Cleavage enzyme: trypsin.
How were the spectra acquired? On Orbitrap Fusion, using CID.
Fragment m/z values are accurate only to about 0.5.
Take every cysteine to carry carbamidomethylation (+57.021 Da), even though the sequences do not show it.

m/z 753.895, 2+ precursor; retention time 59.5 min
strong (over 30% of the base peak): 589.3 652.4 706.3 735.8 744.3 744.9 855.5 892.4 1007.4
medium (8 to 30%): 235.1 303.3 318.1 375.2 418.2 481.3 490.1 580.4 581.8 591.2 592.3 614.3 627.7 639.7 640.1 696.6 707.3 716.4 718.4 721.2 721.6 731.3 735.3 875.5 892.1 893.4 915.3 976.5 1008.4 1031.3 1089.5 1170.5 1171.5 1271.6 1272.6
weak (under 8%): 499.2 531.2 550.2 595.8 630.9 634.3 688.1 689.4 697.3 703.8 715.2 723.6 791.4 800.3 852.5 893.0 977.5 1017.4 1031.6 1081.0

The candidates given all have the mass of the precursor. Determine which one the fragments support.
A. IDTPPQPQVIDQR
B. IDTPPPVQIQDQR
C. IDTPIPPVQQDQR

A. Counting the matched b and y ions gives 11 for A, 7 for B and 7 for C.

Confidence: 0.99
Explained peaks: y2 +QR at 303.3, y3 +D at 418.2, y4 +I at 531.2, y7 +PQV at 855.5, y10^2+ +PPQ at 589.3, y11^2+ +T at 640.1, y12^2+ +D at 697.3, b6 at 652.4, b9 +PQV at 976.5, b10 +I at 1089.5, y11-H2O^2+ at 630.9, b6-H2O at 634.3, b7-H2O at 731.3, p-H2O^2+ at 744.9, b9 13C at 977.5